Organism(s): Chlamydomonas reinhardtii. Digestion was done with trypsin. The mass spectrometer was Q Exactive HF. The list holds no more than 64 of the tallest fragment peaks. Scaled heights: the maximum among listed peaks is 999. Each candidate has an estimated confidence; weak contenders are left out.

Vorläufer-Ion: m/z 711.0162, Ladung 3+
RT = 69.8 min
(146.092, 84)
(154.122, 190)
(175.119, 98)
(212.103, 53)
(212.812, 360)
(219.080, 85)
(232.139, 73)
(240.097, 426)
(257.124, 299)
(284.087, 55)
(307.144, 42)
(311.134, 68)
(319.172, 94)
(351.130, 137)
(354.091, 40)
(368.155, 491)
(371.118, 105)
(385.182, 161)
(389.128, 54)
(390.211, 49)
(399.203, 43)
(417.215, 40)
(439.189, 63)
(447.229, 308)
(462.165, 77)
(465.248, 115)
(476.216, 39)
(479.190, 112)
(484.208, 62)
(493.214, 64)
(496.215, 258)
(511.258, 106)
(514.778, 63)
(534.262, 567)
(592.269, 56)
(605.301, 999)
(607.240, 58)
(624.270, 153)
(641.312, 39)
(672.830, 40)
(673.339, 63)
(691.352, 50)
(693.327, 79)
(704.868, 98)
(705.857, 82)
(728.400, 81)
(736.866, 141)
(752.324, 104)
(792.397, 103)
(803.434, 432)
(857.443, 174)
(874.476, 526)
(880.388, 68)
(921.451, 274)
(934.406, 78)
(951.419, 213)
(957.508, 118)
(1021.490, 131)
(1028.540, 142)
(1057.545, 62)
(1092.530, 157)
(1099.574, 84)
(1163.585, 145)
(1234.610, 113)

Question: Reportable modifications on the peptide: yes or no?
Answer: Yes, it bears oxidation on M11 and butyrylation on K13.

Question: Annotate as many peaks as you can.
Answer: y1 (175.12) | y2 (232.14) | y3 (319.17) | y4 (390.21) | y5 (447.23) | y6 (534.26) | y7 (605.30) | y8 (803.43) | y9 (874.48) | y10²⁺ (511.26) | y11 (1092.53) | y12 (1163.59) | y13 (1234.61) | b2 (257.12) | b3 (385.18) | y9-NH3 (857.44) | y10-CH4SO (957.51) | y11-CH4SO (1028.54) | y14-H2O²⁺ (672.83) | y14-NH3²⁺ (673.34) | y15-H2O²⁺ (736.87) | b2-NH3 (240.10) | b3-NH3 (368.16) | b4-NH3 (496.22) | b5-NH3 (624.27) | b6-NH3 (752.32) | b7-NH3 (880.39) | b8-NH3 (951.42) | int. AM[+15.9949] (219.08) | int. M[+15.9949]AK[+70.0419] (417.22)

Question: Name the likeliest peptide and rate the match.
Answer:
- QQQQQQQAAAM[+15.9949]AK[+70.0419]ASGASGR - 90%

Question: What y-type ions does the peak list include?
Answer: y1, y2, y3, y4, y5, y6, y7, y8, y9, y10, y11, y12 and y13.